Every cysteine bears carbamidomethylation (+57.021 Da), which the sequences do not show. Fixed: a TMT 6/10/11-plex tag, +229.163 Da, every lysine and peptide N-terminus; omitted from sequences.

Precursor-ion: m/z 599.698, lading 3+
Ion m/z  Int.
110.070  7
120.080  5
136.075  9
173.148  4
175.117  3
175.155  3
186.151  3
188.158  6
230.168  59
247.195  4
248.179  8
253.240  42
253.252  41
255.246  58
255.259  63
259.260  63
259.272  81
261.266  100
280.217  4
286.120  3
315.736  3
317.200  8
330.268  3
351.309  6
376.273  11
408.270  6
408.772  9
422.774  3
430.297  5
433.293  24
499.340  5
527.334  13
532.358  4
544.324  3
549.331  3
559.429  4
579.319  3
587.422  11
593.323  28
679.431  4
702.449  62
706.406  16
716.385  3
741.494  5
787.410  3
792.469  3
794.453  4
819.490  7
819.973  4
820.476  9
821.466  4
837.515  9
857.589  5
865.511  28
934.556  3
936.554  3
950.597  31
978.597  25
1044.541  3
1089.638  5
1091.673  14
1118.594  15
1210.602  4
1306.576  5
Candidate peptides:
1. KDYLLICGK, confident
Modifications: only the fixed ones | Chemical formula: C74[13C]12H144N15[15N]3O20S | Order not fixed by the main ion series: none
Assignments:
- 136.075: imm(Y)
- 230.168: tag ion
- 376.273: y1
- 433.293: y2
- 559.429: a1
- 587.422: b1
- 593.323: y3
- 702.449: b2
- 706.406: y4
- 819.490: y5
- 837.515: a3
- 865.511: b3
- 950.597: a4
- 978.597: b4
- 1091.673: b5
Likely also present: KPGMMDFVGK (3+), giving y3 532.358, y4 679.431, b3 741.494, y5 794.453, b6 1118.594, y9 1210.602

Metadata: Sample from Mytilus galloprovincialis. Protein extraction, acetone precipitation, TCEP reduction, iodoacetamide alkylation, trypsin digestion, TMT10plex labelling, multiplexing and pre-fractionation into 8 fractions; LC-ESI-MS/MS on an LTQ Orbitrap Elite. Digestion was done with trypsin. Tandem mass spectra were obtained on LTQ Orbitrap Elite.